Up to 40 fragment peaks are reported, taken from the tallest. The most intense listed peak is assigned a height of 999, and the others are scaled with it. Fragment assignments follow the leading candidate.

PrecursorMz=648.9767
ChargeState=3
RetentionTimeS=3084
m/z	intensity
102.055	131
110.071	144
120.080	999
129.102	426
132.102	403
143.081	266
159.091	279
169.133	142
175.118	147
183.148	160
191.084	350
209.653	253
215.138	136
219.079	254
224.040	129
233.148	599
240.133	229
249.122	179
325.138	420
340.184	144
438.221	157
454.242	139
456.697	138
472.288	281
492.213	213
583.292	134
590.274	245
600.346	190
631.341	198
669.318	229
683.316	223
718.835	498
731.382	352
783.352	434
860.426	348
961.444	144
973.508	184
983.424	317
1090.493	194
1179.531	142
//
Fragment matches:
| m/z | ion |
|---|---|
| 102.055 | imm. E |
| 110.071 | imm. H |
| 120.080 | imm. F |
| 132.102 | y1 |
| 159.091 | imm. W |
| 191.084 | a2 |
| 215.138 | y2-H2O |
| 219.079 | b2 |
| 233.148 | y2 |
| 249.122 | internal-FT |
| 454.242 | internal-APVW |
| 456.697 | b8^2 |
| 492.213 | b9^2 |
| 590.274 | b11^2 |
| 683.316 | b12^2 |
| 718.835 | b13^2 |
| 783.352 | b14^2 |
| 983.424 | b9 |
| 1179.531 | b11 |
Putative peptide: SMEKPSDHAPVWAEFTL (very high, 99%)
PTMs: none; Formula: C88H129N21O27S; Precursor error: -0.2 ppm; Explained intensity: 55%; Neutral mass: 1943.908 Da

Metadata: Peptides were produced with trypsin as the protease. Which instrument? Q Exactive HF.